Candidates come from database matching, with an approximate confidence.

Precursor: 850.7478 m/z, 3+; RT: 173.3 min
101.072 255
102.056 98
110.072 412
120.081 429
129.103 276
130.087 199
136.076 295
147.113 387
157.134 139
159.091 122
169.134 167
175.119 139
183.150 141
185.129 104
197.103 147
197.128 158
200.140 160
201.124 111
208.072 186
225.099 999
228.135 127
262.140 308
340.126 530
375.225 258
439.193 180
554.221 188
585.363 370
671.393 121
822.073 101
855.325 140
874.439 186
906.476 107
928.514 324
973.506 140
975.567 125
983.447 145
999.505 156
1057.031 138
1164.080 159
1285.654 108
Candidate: SHDVDWDIEGAVNHYVQPILDK (prob. 90%)
Molecular formula: C114H168N30O37
Monoisotopic mass: 2549.2187 Da
Precursor error: +1.1 ppm
Share of listed intensity explained: 63%
From protein: Phosphatidylinositol glycan anchor biosynthesis class S (PIGS, A0A8V1AGL5)
Location: 254-275
Neutral mass: 2549.222 Da
Residues whose order the peaks leave open: S1-H2, W6-D7, I8-Q17, P18-I19
Peak identities: 101.072 (Imm-Q), 102.056 (Imm-E), 110.072 (Imm-H), 129.103 (y1-H2O), 130.087 (y1-NH3), 136.076 (Imm-Y), 147.113 (y1), 159.091 (Imm-W), 197.103 (a2), 200.140 (VQ-CO internal), 225.099 (b2), 228.135 (VQ internal), 262.140 (y2), 340.126 (b3), 375.225 (y3), 439.193 (b4), 554.221 (b5), 585.363 (y5), 855.325 (b7), 983.447 (b17++)

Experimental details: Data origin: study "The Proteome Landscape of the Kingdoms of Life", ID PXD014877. Conditions of this sample: organism: Gallus gallus; fraction: high-pH fraction 7. The protein sample was treated with trypsin for digestion. Fragmentation was carried out by HCD, with Q Exactive as the instrument.